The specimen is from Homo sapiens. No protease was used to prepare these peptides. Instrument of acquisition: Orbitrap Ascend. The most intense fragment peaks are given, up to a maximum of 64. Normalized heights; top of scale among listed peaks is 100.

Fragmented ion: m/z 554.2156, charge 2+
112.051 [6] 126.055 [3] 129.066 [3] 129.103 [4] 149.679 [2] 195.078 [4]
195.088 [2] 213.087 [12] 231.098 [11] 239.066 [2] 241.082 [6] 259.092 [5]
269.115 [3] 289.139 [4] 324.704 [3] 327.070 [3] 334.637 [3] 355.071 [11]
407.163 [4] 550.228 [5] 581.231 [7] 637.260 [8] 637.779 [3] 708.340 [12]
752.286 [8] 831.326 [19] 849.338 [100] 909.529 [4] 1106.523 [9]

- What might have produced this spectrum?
  #1 EEPDSSGHSY, probability 0.99

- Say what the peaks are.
  int. GH at 195.088; int. PD at 213.087; a2 at 231.098; b2-H2O at 241.082; b2 at 259.092; y2 at 269.115; y5 at 550.228; int. PDSSGH at 581.231; y6 at 637.260; y7 at 752.286; y8-H2O at 831.326; y8 at 849.338

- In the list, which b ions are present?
  b2.

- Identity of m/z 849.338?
  m/z 849.338 is assigned as y8, that is, the last 8 residues (PDSSGHSY), charge 1+.

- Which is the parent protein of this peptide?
  Ectonucleotide pyrophosphatase/phosphodiesterase family member 1 (ENPP1, P22413), residues 373 to 382.

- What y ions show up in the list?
  y2, y5, y6, y7 and y8.